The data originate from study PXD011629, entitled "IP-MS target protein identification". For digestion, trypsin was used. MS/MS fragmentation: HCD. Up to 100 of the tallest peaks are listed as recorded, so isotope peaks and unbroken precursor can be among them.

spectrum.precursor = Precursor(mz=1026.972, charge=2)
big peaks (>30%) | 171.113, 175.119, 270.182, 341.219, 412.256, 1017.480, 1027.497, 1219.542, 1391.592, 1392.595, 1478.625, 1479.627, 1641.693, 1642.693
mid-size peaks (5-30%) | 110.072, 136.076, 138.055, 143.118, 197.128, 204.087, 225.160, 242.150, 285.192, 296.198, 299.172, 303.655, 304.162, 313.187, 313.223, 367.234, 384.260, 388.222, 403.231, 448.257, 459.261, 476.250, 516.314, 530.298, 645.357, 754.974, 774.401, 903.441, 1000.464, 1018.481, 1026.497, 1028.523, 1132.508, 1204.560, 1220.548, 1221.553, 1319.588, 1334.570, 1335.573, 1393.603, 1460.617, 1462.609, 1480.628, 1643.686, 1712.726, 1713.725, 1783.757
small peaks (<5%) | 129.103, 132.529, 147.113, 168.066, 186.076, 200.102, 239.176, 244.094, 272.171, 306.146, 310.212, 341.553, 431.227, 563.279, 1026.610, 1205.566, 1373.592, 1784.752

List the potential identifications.
- GLVAAYSGDSDNEEELVER | 99%

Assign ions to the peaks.
- 1478.625: y(13)+
- 1479.627: y(13)+ iso1
- 1391.592: y(12)+
- 270.182: b(3)+
- 1641.693: y(14)+
- 341.219: b(4)+
- 1219.542: y(10)+
- 1017.480: y(8)+
- 1642.693: y(14)+ iso1
- 171.113: b(2)+
- 175.119: y(1)+
- 1392.595: y(12)+ iso1
- 412.256: b(5)+
- 1220.548: y(10)+ iso1
- 384.260: a(5)+
- 136.076: imm. Y
- 1480.628: y(13)+ iso2
- 774.401: y(6)+
- 1713.725: y(15)+ iso1
- 304.162: y(2)+
- 645.357: y(5)+
- 516.314: y(4)+
- 1334.570: y(11)+
- 143.118: a(2)+
- 403.231: y(3)+
- 1712.726: y(15)+
- 1132.508: y(9)+
- 1643.686: y(14)+ iso2
- 1018.481: y(8)+ iso1
- 1335.573: y(11)+ iso1
- 903.441: y(7)+
- 1393.603: y(12)+ iso2
- 1783.757: y(16)+
- 1221.553: y(10)+ iso2
- 1460.617: y(13)-H2O+
- 242.150: internal-VAA
- 313.223: a(4)+
- 1000.464: y(8)-NH3+
- 1373.592: y(12)-H2O+
- 1784.752: y(16)+ iso1
- 306.146: internal-AAY
- 244.094: internal-NE

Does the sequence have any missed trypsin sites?
Zero missed sites.

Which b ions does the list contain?
b2, b3, b4 and b5.

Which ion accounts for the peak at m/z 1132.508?
The identity of the m/z 1132.508 peak is y(9)+: the last 9 residues (DNEEELVER), charge 1+.